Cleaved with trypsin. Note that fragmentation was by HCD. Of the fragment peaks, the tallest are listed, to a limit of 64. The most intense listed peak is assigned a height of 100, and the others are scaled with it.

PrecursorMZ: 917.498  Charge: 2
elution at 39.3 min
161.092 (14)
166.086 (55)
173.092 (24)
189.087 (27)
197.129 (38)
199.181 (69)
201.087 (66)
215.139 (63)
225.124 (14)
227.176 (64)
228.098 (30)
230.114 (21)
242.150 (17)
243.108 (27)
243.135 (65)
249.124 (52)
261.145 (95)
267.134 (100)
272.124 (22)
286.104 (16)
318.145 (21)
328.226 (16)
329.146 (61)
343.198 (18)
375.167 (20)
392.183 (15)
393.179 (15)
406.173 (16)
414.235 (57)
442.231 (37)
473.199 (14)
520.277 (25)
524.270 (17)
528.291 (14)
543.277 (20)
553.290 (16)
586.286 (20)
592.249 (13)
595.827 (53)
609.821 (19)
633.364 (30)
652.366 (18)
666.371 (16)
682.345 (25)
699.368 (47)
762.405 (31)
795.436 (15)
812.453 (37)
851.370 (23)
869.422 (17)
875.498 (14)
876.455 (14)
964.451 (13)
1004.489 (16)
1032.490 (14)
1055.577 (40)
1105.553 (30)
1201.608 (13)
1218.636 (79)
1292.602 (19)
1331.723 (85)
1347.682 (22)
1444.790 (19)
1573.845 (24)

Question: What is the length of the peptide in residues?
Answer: Peptide length = 15 residues.

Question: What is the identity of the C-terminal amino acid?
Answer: E, that is, glutamate.

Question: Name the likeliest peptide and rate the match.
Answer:
1. ILTQNEIKDYLIEIE	very strong

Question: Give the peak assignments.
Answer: 261.145 y2, 1331.723 b11, 1218.636 b10, 199.181 a2, 243.135 y2-H2O, 227.176 b2, 699.368 b6, 1055.577 b9, 812.453 b7, 682.345 b6-NH3, 520.277 internal-IKDY, 1573.845 b13, 609.821 b10++, 1444.790 b12, 343.198 internal-LTQ, 328.226 b3, 666.371 b11++, 392.183 internal-DYL, 795.436 b7-NH3, 528.291 b9++, 473.199 internal-TQNE, 1201.608 b10-NH3

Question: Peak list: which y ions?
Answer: y2.